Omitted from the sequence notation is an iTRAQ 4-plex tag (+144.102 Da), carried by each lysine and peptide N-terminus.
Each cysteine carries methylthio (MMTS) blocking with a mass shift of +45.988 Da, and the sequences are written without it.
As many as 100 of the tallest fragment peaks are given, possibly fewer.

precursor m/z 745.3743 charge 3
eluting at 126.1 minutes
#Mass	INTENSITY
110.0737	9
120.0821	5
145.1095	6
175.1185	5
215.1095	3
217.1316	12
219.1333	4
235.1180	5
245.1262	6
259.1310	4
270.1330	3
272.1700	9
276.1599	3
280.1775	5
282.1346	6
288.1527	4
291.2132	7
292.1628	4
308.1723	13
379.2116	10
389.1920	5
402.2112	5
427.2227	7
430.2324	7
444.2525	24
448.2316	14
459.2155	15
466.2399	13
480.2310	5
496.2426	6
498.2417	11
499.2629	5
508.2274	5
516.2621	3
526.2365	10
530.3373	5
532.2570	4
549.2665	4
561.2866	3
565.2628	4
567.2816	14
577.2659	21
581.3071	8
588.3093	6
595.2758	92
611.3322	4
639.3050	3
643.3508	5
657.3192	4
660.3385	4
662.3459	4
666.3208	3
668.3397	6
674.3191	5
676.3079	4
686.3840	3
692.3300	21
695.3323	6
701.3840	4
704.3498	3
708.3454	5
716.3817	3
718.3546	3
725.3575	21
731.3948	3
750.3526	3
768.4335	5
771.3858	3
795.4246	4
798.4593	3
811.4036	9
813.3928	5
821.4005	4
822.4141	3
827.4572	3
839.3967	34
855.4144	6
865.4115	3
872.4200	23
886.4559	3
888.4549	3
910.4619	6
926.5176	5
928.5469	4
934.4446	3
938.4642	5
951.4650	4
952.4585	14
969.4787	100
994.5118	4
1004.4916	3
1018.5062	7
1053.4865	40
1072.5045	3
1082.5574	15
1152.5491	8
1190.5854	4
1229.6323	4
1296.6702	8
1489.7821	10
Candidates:
* YASEPFVDVLPFGSHPATR (confidence 0.99)
Molecular formula: C101[13C]3H152N25[15N]O29
Calculated monoisotopic mass: 2233.1290 Da
Mass error: -12.5 ppm
Intensity explained: 70%
Backbone bonds with an ion: 17 of 18
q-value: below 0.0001
From protein: N-acetyl-gamma-glutamyl-phosphate reductase (argC, B5EQH6)
Location: 266-284
Organism: Acidithiobacillus ferrooxidans
Precursor neutral mass: 2233.101 Da
Order taken from the database: P16-A17
Assigned peaks: 110.0737: immonium H, 120.0821: immonium F, 145.1095: intact tag, 175.1185: y1, 217.1316: internal-PF-CO, 235.1180: internal-HP, 245.1262: internal-PF, 276.1599: y2, 280.1775: a1, 308.1723: b1, 379.2116: b2, 427.2227: y4-NH3, 444.2525: y4, 448.2316: b3-H2O, 459.2155: internal-PFVD, 466.2399: b3, 526.2365: internal-PFGSH, 567.2816: a4, 577.2659: b4-H2O, 581.3071: y5, 595.2758: b4, 668.3397: y6, 674.3191: b5-H2O, 692.3300: b5, 708.3454: y7-NH3, 725.3575: y7, 811.4036: y15-H2O(2+), 821.4005: b6-H2O, 839.3967: b6, 855.4144: y8-NH3, 872.4200: y8, 938.4642: b7, 951.4650: y9-H2O, 952.4585: y9-NH3, 969.4787: y9, 1053.4865: b8, 1082.5574: y10, 1152.5491: b9, 1296.6702: y12

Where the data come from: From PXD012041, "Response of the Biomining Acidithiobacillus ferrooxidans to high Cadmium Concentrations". The sample is from Acidithiobacillus ferrooxidans ATCC 53993. Sample details: strain: ATCC 53993; material: cells; itraq mix: control (114), adapted to 100 mM CdSO4 (115), 60 min shock in 75 mM CdSO4 (116). Digestion: trypsin. Spectra were acquired on TripleTOF 5600.